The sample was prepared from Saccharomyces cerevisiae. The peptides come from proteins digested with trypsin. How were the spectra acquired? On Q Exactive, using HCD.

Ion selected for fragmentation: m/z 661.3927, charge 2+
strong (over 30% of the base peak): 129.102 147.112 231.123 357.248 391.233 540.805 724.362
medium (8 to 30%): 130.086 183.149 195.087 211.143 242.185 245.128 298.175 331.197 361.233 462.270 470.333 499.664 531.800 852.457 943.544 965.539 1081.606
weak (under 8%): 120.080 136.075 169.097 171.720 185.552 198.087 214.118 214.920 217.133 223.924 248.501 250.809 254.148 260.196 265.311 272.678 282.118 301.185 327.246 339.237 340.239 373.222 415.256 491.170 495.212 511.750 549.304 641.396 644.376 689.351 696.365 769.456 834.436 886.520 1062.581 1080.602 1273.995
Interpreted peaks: 147.112: y1 +K; 260.196: y2 +L; 357.248: y3 +P; 470.333: y4 +I; 886.520: y8; 943.544: y9 +G; 1080.602: y10 +H; 540.805: y10(2+); 242.185: b2 +IK; 852.457: b8; 965.539: b9 +I; 1062.581: b10 +P; 531.800: b10(2+); 129.102: y1-H2O; 130.086: y1-NH3; 339.237: y3-H2O; 361.233: b3-H2O; 834.436: b8-H2O; 282.118: internal-HGS
Suggested sequence: IKHGSVTEIPLK [very high, 99%]
Mods: none
Error: -4.3 ppm
Intensity explained: 47%
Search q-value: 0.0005
Source protein: Nucleoporin POM152 (POM152, P39685)
Residues: 837-848